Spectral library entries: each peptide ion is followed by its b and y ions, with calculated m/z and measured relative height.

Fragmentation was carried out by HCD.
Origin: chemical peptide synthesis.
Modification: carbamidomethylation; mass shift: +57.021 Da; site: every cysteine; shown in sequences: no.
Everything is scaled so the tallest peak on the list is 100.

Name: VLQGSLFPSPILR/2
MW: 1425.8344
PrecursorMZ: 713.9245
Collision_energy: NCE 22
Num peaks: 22
175.1190 5 y1+
213.1598 10 b2+
288.2030 3 y2+
341.2183 19 b3+
398.2398 7 b4+
485.2718 10 b5+
498.3398 5 y4+
585.3719 3 y5+
598.3559 25 b6+
607.8482 52 y11++
664.3903 8 y12++
682.4246 100 y6+
745.4243 29 b7+
829.4930 72 y7+
842.4771 1 b8+
929.5091 3 b9+
942.5771 21 y8+
1029.6091 14 y9+
1086.6306 36 y10+
1139.6459 2 b11+
1214.6892 11 y11+
1252.7300 2 b12+

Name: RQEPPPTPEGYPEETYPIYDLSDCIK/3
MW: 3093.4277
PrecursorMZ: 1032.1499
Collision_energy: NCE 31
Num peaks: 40
147.1128 5 y1+
260.1969 3 y2+
285.1670 6 b2+
304.6612 2 b5++
403.7114 2 b7++
414.2096 36 b3+
420.2275 11 y3+
511.2623 11 b4+
535.2545 8 y4+
545.2698 7 b10++
608.3151 6 b5+
612.3025 11 y10++
622.2865 15 y5+
626.8015 14 b11++
675.3279 2 b12++
735.3705 22 y6+
804.3704 8 b14++
806.4155 47 b7+
850.3975 15 y7+
854.8943 9 b15++
873.4006 4 y14++
921.9269 3 y15++
936.4260 8 b16++
1013.4608 34 y8+
1032.5109 79 b9+
1089.5323 20 b10+
1126.5449 8 y9+
1145.0170 4 y19++
1180.5396 2 b20++
1195.5409 2 y20++
1223.5977 100 y10+
1252.5957 56 b11+
1292.5936 3 y22++
1386.6610 14 y11+
1478.6910 2 b13+
1487.7086 8 y12+
1607.7336 3 b14+
1616.7512 2 y13+
1842.8466 8 y15+
1871.8446 2 b16+

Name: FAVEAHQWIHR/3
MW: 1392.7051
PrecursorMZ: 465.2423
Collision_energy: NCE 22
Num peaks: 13
175.1190 1 y1+
219.1128 18 b2+
312.1779 2 y2+
318.1812 2 b3+
370.2036 1 y5++
425.2619 1 y3+
438.7330 3 y6++
474.2516 9 y7++
538.7728 19 y8++
588.3071 100 y9++
611.3412 2 y4+
623.8256 41 y10++
739.3998 2 y5+

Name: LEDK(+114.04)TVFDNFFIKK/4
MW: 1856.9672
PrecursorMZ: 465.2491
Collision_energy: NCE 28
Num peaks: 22
147.1128 14 y1+
243.1339 29 b2+
275.2078 10 y2+
300.6530 3 b4++
341.7180 3 y5++
353.5272 8 y8+++
358.1609 7 b3+
388.2918 10 y3+
398.7394 12 y6++
456.2529 24 y7++
529.7871 100 y8++
535.3602 19 y4+
539.2875 6 y12+++
579.3213 17 y9++
600.2988 4 b4+
629.8452 13 y10++
682.4286 8 y5+
701.3464 9 b5+
796.4716 17 y6+
800.4149 5 b6+
911.4985 18 y7+
1058.5669 13 y8+

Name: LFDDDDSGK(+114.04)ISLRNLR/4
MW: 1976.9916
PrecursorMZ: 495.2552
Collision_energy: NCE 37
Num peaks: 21
175.1190 16 y1+
261.1598 5 b2+
288.2030 3 y2+
336.2192 2 y5++
371.8999 1 y8+++
376.1867 1 b3+
379.7352 14 y6++
402.2459 5 y3+
436.2773 28 y7++
491.2137 1 b4+
557.3462 18 y8++
558.3470 4 y4+
585.8569 43 y9++
606.2406 1 b5+
629.3729 100 y10++
686.8864 54 y11++
744.3999 48 y12++
758.4631 2 y6+
801.9133 46 y13++
859.4268 38 y14++
871.5472 1 y7+

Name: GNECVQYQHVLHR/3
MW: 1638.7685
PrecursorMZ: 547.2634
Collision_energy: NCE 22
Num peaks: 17
172.0717 32 b2+
175.1190 3 y1+
301.1143 25 b3+
312.1779 2 y2+
331.1983 4 y5++
395.2275 5 y6++
425.2619 4 y3+
461.1449 5 b4+
476.7592 43 y7++
524.3303 2 y4+
540.7885 94 y8++
560.2133 6 b5+
590.3227 84 y9++
661.3893 2 y5+
670.3380 100 y10++
688.2719 3 b6+
734.8593 88 y11++

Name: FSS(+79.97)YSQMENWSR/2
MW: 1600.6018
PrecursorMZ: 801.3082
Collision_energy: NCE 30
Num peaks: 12
175.1190 16 y1+
235.1077 18 b2+
262.1510 21 y2+
402.1061 13 b3+
448.2303 16 y3+
562.2732 41 y4+
691.3158 63 y5+
822.3563 84 y6+
950.4149 60 y7+
1037.4469 100 y8+
1200.5103 30 y9+
1367.5085 7 y10+

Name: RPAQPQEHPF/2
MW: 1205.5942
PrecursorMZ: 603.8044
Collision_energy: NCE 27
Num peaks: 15
166.0863 2 y1+
254.1611 2 b2+
263.1390 100 y2+
400.1979 6 y3+
404.2090 2 b7++
453.2568 6 b4+
472.7385 47 b8++
521.2649 10 b9++
529.2405 1 y4+
678.3682 4 b6+
754.3519 5 y6+
807.4108 28 b7+
944.4697 99 b8+
953.4476 1 y8+
1050.5004 3 y9+

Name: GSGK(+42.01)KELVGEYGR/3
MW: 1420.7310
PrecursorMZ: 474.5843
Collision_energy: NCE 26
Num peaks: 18
145.0608 3 b2+
175.1190 1 y1+
232.1404 3 y2+
291.1375 2 y5++
315.1663 3 b6++
340.6718 5 y6++
371.7083 13 b7++
395.2037 17 y3+
421.2425 3 b8++
500.2827 2 b5+
524.2463 9 y4+
581.2678 100 y5+
629.3253 15 b6+
639.3461 8 y11++
680.3362 22 y6+
742.4094 32 b7+
793.4203 2 y7+
841.4778 2 b8+